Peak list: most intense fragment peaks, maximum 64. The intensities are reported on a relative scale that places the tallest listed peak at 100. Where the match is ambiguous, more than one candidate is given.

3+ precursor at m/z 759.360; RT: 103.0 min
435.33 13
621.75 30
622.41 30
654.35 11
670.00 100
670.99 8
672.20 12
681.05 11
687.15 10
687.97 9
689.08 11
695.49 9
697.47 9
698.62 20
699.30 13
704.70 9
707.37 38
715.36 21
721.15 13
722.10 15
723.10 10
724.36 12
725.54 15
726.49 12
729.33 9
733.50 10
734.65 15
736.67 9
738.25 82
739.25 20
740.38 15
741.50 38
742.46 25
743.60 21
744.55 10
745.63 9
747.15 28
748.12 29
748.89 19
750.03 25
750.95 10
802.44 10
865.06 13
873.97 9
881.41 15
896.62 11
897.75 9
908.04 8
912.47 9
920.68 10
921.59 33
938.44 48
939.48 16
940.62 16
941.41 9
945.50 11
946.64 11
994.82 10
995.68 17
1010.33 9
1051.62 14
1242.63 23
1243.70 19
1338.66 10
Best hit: (+57.02)-HDELADSLPC(+57.02)AEGEFIFLR
Probability: 65%
Fragment annotation: 670.00 y11++ | 738.25 b6 | 938.44 b8 | 921.59 b16++ | 621.75 y10++ | 739.25 b6 iso1 | 698.62 b12++ | 939.48 b8 iso1 | 881.41 y7 | 1051.62 b18++ | 865.06 b15++ | 435.33 y3 | 994.82 b17++ | 1338.66 y11 | 695.49 y5

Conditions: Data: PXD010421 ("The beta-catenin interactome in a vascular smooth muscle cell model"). The sample was obtained from Rattus norvegicus. Experimental condition: strain: A10 (ATCC CRL-1476); material: aortic vascular smooth muscle cells; medium: high glucose DMEM with 10% fetal bovine serum; treatment: rabbit serum control pull-down; extract: immunoprecipitate eluate. enzyme=trypsin. Instrument = LTQ Orbitrap Elite; fragmentation = CID. Fragment masses are of low resolution, good to about 0.5 m/z.